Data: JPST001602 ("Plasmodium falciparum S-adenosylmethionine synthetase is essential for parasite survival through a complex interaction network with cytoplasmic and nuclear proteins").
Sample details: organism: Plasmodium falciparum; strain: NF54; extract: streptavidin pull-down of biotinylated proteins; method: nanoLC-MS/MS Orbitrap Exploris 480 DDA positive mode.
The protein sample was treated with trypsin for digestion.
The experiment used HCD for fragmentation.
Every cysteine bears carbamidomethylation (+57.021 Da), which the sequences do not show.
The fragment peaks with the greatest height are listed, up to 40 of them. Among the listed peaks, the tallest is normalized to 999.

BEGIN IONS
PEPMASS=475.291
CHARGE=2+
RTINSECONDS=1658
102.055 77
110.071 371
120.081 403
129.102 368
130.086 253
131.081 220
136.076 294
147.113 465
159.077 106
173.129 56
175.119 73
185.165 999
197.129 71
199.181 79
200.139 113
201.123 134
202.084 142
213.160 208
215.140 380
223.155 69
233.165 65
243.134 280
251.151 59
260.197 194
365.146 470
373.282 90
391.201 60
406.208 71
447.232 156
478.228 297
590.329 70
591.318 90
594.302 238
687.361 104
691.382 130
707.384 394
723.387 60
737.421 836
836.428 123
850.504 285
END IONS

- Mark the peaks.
  185.17 a2; 737.42 y6; 365.15 SNY internal; 147.11 y1; 129.10 y1-H2O; 478.23 LSNY internal; 136.08 Imm-Y; 850.50 y7; 130.09 y1-NH3; 213.16 b2; 260.20 y2; 202.08 SN internal; 201.12 LS internal; 373.28 y3; 391.20 NYL internal; 173.13 LS-CO internal

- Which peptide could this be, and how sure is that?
  VLSNYLIK - 99%

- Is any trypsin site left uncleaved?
  It has none.

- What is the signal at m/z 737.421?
  The ion observed at m/z 737.421 is y6. It represents the last 6 residues (SNYLIK), charge 1+.